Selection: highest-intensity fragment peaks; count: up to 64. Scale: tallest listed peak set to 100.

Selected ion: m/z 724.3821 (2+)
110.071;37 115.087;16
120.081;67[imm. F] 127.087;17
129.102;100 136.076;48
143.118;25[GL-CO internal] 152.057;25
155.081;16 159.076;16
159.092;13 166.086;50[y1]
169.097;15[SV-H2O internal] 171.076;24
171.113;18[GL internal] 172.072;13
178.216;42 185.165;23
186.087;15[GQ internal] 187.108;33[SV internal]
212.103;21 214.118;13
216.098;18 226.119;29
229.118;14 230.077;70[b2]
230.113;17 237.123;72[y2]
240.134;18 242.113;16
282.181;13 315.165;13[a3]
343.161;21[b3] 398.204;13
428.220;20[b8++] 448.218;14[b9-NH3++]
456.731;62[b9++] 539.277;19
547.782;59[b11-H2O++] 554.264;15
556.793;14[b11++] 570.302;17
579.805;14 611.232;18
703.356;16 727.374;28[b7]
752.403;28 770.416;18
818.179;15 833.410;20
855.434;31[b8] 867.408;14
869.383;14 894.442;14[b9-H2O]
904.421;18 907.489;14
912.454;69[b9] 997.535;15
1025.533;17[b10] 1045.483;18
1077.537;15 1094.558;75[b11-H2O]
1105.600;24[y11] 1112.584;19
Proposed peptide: DNIKAGQQGLSVAF
Posterior probability: 99%
Elemental formula: C63H102N18O21
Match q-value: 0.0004
Taxon: Homo sapiens
Residues whose order the peaks leave open: D1-N2, K4-Q7

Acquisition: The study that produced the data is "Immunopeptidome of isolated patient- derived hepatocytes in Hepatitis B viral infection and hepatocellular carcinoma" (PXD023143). The analysed material came from Homo sapiens. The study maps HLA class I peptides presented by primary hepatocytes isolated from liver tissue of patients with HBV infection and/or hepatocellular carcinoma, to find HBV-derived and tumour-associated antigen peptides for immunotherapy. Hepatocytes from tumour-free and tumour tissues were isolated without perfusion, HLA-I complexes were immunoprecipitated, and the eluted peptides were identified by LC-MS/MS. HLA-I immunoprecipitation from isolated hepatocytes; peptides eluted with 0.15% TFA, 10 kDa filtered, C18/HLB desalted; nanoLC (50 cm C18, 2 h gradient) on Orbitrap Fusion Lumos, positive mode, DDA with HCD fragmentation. Sample details: extract: HLA-I bound peptides (immunoprecipitation). Enzyme: none (no digestion step). The spectra come from Orbitrap Fusion Lumos, and fragmentation was by HCD.